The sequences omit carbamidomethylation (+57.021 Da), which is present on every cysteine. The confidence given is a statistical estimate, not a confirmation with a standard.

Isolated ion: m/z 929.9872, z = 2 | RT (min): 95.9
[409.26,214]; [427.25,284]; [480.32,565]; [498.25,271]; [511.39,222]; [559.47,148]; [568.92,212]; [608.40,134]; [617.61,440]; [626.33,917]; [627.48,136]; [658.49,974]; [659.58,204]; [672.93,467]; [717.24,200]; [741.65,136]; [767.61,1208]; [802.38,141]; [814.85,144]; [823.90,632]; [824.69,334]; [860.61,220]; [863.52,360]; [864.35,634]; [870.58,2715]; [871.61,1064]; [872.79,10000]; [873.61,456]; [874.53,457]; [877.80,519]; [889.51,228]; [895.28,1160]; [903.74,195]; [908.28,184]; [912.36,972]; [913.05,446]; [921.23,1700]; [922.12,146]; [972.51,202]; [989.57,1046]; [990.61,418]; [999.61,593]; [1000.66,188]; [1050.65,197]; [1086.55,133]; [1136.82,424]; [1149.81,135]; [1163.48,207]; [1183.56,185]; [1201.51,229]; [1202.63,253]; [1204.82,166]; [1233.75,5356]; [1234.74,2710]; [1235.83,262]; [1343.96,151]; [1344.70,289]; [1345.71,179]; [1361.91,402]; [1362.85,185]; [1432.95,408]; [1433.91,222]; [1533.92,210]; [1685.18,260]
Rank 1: DPLTAQPHEPDVSALIR 99%
Formula: C81H131N23O27
Calculated monoisotopic mass: 1857.9585 Da
Intensity explained: 79%
From protein: Methylglyoxal synthase (mgsA, P42980)
Residues: 80-96
Organism: Bacillus subtilis
Measured neutral mass: 1857.960 Da
Stretches of unproven order: P2-L3, S13-R17
Peak labels: 872.79 [y_16(2+)], 1233.75 [y_11], 870.58 [y_8], 1234.74 [y_11 isotope], 921.23 [precursor-H2O(2+)], 767.61 [y_14(2+)], 871.61 [y_8 isotope], 989.57 [b_9], 658.49 [y_6], 626.33 [b_6], 999.61 [y_9], 480.32 [b_5-H2O], 617.61 [y_11(2+)], 1136.82 [y_10], 990.61 [b_9 isotope], 1432.95 [y_13], 1361.91 [y_12], 863.52 [y_16-H2O(2+)], 1344.70 [y_12-NH3], 427.25 [b_4], 498.25 [b_5], 1201.51 [b_11], 1433.91 [y_13 isotope], 860.61 [b_8], 409.26 [b_4-H2O], 568.92 [y_10(2+)], 1533.92 [y_14], 659.58 [y_6 isotope], 972.51 [b_9-NH3], 1000.66 [y_9 isotope], 1362.85 [y_12 isotope], 1345.71 [y_12-NH3 isotope], 559.47 [y_5], 627.48 [b_6 isotope], 608.40 [b_6-H2O], 1086.55 [b_10]

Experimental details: The specimen is from Bacillus subtilis subsp. subtilis str. 168. Experimental condition: strain: 168 trp+; material: cells; extract: trypsin digest; method: LTQ Orbitrap Elite, CID. The proteins were cleaved with trypsin. For these spectra the fragmentation method was CID. Fragment m/z values are accurate only to about 0.5.